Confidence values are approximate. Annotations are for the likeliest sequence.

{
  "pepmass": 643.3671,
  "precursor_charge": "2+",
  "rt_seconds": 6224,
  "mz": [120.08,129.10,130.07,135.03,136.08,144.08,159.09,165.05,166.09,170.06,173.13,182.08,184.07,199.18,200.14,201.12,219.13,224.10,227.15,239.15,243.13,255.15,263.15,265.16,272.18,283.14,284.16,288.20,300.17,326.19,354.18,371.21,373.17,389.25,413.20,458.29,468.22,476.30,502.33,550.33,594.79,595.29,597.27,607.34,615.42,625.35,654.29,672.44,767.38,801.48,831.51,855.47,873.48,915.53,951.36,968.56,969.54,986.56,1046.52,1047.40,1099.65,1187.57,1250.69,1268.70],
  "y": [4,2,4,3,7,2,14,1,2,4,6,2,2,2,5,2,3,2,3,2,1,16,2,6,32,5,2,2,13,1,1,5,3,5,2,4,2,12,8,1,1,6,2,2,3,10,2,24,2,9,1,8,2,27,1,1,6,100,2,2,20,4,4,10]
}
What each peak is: immonium W = 159.09, a2 = 272.18, y2 = 288.20, b2 = 300.17, b3 = 371.21, y3 = 389.25, b4-NH3 = 468.22, y4 = 502.33, y10++ = 550.33, b5-NH3 = 597.27, y5 = 615.42, b6-NH3 = 654.29, y6 = 672.44, b7-NH3 = 767.38, y7 = 801.48, y8 = 915.53, y9-H2O = 968.56, y9-NH3 = 969.54, y9 = 986.56, y10 = 1099.65
Assignment: WLANEGLITRL
Reliability: 0.99
Mods: none
Elemental formula: C59H96N16O16
Backbone bonds with an ion: 9 of 10
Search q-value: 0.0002
Protein match: Ras GTPase-activating-like protein IQGAP1 (IQGAP1, P46940)
Species: Homo sapiens
Order not shown by the fragments: R10-L11

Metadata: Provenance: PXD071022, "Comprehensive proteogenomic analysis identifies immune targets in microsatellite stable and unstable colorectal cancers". The sample was prepared from Homo sapiens. Recorded for this sample: material: primary tumor tissue (colon); clinical group: colorectal adenocarcinoma; extract: HLA class I peptides (W6/32 immunoprecipitation). Take into account that no protease digestion was applied to these peptides. The instrument was Orbitrap Ascend.